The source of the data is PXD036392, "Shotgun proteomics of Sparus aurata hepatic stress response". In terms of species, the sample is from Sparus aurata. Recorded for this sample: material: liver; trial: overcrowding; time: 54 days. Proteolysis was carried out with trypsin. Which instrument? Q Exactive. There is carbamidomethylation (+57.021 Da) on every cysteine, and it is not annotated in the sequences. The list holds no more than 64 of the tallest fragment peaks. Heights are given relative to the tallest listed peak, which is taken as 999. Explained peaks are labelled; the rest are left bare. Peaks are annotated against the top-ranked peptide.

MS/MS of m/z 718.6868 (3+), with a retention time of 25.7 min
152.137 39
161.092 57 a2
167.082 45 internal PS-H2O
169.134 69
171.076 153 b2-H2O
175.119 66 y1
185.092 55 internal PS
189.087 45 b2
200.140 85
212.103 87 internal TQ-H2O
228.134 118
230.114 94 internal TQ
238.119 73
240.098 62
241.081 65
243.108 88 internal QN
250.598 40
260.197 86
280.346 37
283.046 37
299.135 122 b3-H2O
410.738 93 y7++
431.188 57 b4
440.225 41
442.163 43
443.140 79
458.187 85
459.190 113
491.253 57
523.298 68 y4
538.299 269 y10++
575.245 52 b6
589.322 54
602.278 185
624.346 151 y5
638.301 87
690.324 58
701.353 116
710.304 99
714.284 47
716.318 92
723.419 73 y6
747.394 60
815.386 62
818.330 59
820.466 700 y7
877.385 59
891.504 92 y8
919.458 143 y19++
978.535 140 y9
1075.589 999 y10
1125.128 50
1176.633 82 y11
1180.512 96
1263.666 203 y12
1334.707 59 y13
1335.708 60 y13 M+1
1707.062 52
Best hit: STQNSGSSAASTPSAPVTGYKR
Confidence in the match: very high
PTMs: none | Molecular formula: C88H144N28O35 | Calculated monoisotopic mass: 2153.0349 Da | Intensity explained: 64% | Bond coverage: 15 of 21 | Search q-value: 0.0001 | Order not shown by the fragments: S1-T2, S5-G6, S7-A9, G19-K21